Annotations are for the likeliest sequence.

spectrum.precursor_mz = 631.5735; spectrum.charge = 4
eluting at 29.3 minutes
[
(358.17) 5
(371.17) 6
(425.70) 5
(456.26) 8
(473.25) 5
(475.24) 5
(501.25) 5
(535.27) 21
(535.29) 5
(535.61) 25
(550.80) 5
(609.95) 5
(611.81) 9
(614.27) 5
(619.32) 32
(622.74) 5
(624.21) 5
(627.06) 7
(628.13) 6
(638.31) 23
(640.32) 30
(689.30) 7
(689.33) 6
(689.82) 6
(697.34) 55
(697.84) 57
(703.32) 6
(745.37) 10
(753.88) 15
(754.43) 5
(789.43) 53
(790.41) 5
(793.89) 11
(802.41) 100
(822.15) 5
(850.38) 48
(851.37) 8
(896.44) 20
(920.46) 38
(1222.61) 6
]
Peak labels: y_3+ = 501.25 | y_4+ = 638.31 | y_6+ = 850.38 | y_6++ = 425.70 | y_9+ = 1222.61 | y_9++ = 611.81 | y_10++ = 640.32 | y_11++ = 697.34 | y_12++ = 753.88 | y_13++ = 802.41 | y_13+++ = 535.27 | y_15++ = 896.44 | b_4+ = 456.26 | b_5+ = 619.32 | b_7+ = 789.43 | b_8+ = 920.46 | y_12-NH3++ = 745.37 | y_13-NH3++ = 793.89 | prec-H2O++++ = 627.06 | y_13+++ isotope = 535.61 | y_11++ isotope = 697.84
First choice: KQAQYLGMPINGPFKPDHYRY
How sure: 99%
Mods: none
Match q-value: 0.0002
Measured neutral mass: 2522.265 Da

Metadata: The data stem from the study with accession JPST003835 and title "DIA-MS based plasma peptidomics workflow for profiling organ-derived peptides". The sample originates from Mus musculus. Recorded for this sample: material: liver; extract: endogenous peptide extract. Measurement was carried out with no protease digestion. Instrument: timsTOF HT.